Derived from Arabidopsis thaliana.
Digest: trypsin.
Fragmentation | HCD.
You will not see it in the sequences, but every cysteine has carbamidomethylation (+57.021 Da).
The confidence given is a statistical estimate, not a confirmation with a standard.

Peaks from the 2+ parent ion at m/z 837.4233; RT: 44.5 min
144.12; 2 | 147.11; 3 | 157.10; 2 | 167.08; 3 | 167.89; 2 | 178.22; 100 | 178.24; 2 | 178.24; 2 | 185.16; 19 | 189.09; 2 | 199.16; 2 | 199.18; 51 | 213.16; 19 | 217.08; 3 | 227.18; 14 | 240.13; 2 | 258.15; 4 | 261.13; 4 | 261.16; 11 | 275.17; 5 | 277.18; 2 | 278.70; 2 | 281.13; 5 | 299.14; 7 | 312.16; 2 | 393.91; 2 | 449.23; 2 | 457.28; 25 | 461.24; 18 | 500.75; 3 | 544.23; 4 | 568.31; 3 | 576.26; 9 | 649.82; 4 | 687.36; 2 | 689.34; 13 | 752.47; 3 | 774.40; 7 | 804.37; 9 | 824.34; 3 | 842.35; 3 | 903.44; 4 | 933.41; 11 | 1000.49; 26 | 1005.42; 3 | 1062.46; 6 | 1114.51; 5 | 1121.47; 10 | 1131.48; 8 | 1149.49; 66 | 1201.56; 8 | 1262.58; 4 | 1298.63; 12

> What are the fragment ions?
147.11: y1; 261.16: y2; 457.28: y4; 774.40: y7; 903.44: y8; 1000.49: y9; 500.75: y9^2+; 1201.56: y11; 1298.63: y12; 649.82: y12^2+; 213.16: b2; 568.31: y5-H2O; 185.16: a2; 281.13: internal PSN-H2O; 299.14: internal PSN; 461.24: internal IYPS

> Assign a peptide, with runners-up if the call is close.
* VIYPSNPESTEPVNK, almost certain

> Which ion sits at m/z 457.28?
What appears at m/z 457.28 is y4, namely the last 4 residues (PVNK), charge 1+.

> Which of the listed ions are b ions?
b2.